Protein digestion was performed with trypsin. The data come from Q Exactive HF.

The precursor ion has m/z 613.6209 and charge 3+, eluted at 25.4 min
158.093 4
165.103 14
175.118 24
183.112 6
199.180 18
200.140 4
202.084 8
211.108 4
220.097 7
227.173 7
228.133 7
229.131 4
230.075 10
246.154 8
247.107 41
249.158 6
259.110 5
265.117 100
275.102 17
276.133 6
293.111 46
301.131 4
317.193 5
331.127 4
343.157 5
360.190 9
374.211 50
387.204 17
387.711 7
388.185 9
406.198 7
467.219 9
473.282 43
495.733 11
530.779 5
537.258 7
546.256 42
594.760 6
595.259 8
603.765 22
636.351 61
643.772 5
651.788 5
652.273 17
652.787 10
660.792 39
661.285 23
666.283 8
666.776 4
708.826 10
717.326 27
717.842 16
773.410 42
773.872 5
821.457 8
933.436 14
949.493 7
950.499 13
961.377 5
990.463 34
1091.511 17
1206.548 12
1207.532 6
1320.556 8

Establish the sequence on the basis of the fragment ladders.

The precursor has m/z 613.6209 and charge 3+, which gives a neutral mass of 1837.841 Da.

y series from the C-terminal end, starting value H2O + H+ (19.018):
y1 175.118: +156.100 = R
y2 246.154: +71.036 = A
y3 317.193: +71.039 = A
y4 374.211: +57.018 = G
y5 473.282: +99.071 = V
y6 636.351: +163.069 = Y
y7 773.410: +137.059 = H
y8 933.436: +160.026 = C(+57.02)
y9 990.463: +57.027 = G
y10 1091.511: +101.048 = T
y11 1206.548: +115.037 = D
MH+ minus the last y ion: 632.30 = an unread stretch

b series from the N-terminal end, starting value H+ (1.007):
b2 293.111: +292.104 = a gap that may be E + Y (this step gives no order)
b3 406.198: +113.087 = L/I

From b 406.198, y 1206.548 and the neutral mass: 227.11 = a gap that may be L/I + N, or Q + V (this step gives no order)

Together the steps give [gap 292.104]L[gap 227.11]DTGC[+57.0215]HYVGAAR, with each open stretch written as its mass. Mass does not tell L from I, so L stands for either.

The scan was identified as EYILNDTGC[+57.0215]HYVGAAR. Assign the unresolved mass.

292.104: EY, 292.106 by calculation
227.11: LN, 227.127 by calculation
The whole peptide comes to 1837.842 Da, against 1837.841 measured.

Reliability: 99%
Peaks accounted for: y1-NH3 158.09, y1 175.12, IL-CO internal 199.18, LN-CO internal 200.14, ND-CO internal 202.08, IL internal 227.17, LN internal 228.13, y2-NH3 229.13, ND internal 230.08, y2 246.15, a2 265.12, b2-H2O 275.10, b2 293.11, HY internal 301.13, y3 317.19, NDT internal 331.13, y4 374.21, y7++ 387.20, b3-H2O 388.19, b3 406.20, y8++ 467.22, y5 473.28, y9++ 495.73, y10-H2O++ 537.26, y10++ 546.26, y11-H2O++ 594.76, y11-NH3++ 595.26, y11++ 603.77, y6 636.35, y12-H2O++ 651.79, y12-NH3++ 652.27, y12++ 660.79, y13-NH3++ 708.83, y13++ 717.33, y7 773.41, y14++ 773.87, y8 933.44, y9 990.46, y10 1091.51, y11 1206.55, y12 1320.56